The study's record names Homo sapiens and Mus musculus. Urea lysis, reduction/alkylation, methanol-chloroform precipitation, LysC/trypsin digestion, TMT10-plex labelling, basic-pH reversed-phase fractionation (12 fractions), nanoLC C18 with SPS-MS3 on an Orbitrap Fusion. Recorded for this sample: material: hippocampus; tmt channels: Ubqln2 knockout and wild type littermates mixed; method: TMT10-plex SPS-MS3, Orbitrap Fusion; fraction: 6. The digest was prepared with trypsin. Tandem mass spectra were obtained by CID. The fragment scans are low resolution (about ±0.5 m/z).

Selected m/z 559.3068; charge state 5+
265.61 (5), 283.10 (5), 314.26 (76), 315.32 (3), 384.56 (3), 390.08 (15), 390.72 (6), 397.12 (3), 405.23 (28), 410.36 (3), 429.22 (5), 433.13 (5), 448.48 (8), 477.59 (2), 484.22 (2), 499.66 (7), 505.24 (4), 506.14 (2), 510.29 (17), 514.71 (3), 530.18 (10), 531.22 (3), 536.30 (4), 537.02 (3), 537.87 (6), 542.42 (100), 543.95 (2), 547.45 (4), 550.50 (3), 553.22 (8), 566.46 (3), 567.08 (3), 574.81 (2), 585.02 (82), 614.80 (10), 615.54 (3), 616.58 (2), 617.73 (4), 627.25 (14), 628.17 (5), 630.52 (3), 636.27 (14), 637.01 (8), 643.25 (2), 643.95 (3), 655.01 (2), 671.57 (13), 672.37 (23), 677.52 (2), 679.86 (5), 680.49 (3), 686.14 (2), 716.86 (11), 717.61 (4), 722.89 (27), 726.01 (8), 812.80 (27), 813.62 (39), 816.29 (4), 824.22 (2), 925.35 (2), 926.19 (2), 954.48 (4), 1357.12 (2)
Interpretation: (+229.16)-TPPQRPPPQGGPGQPQGMQPPGK(+229.16) [very strong, 99%]
PTMs: a TMT 6/10/11-plex tag on the N-terminus and a TMT 6/10/11-plex tag on K23; Molecular formula: C117[13C]8H200N34[15N]2O34S; Mass error: +0.7 ppm; Cleavages seen: 8 of 22; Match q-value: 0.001; Observed mass: 2791.498 Da; Order not shown by the fragments: T1-R5, P6-Q9, G13-Q14, Q16-Q19, P21-K23
Explained peaks: 530.18 y3 +PGK(+229.16); 627.25 y4 +P; 314.26 y4²⁺; 536.30 y8²⁺; 585.02 y9²⁺ +P; 677.52 y11²⁺ +GQ; 726.01 y12²⁺ +P; 405.23 b5²⁺; 614.80 b9²⁺; 672.37 b11²⁺ +GG; 812.80 b14²⁺ +PGQ; 410.36 b2-H2O; 636.27 b4-NH3; 531.22 y3 13C; 628.17 y4 13C